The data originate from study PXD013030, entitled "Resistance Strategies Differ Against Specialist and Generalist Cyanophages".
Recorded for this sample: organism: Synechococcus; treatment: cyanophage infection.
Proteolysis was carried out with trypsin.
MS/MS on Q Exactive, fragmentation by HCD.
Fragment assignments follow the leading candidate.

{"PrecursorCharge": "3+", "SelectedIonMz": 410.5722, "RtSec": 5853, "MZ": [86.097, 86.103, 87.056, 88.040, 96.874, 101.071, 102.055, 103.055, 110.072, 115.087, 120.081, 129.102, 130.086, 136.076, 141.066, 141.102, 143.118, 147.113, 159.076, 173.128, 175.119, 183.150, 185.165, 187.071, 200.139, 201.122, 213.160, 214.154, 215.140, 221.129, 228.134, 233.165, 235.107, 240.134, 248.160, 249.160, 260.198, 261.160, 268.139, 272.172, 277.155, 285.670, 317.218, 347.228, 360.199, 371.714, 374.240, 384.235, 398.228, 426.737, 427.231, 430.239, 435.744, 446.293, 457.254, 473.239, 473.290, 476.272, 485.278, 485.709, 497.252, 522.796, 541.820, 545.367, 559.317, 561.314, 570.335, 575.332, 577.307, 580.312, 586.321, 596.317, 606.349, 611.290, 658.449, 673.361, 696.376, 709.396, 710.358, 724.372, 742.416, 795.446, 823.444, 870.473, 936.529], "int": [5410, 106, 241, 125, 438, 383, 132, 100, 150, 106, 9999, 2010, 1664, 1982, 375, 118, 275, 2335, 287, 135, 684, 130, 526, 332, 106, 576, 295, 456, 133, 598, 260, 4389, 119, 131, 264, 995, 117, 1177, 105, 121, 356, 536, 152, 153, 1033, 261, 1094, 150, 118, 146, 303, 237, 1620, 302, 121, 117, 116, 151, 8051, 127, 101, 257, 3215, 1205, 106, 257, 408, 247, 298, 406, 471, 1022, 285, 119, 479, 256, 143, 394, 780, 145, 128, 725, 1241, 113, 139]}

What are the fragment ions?
y1 at 147.11, y2 at 260.20, y3 at 317.22, y4 at 374.24, y6 at 586.32, y7 at 742.42, y7 2+ at 371.71, y8 at 870.47, y8 2+ at 435.74, y9 2+ at 485.28, y10 2+ at 541.82, b2 at 261.16, y1-H2O at 129.10, y1-NH3 at 130.09, y8-H2O 2+ at 426.74, y8-NH3 2+ at 427.23, y9-H2O 2+ at 476.27, a2 at 233.17, internal LV-CO at 185.17, internal VQ-CO at 200.14, internal LV at 213.16, internal VQ at 228.13, internal VQR at 384.24, imm L/I at 86.10, imm D at 88.04, imm Q at 101.07, imm F at 120.08

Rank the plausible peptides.
#1 FLVQRPDGGIK (99%)

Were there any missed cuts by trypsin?
None.

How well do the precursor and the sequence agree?
The error is +1.6 ppm, given a calculated m/z of 410.5715.

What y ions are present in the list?
y1, y2, y3, y4, y6, y7, y8, y9 and y10.

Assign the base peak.
You are looking at imm F at m/z 120.081, which corresponds to the immonium ion of phenylalanine.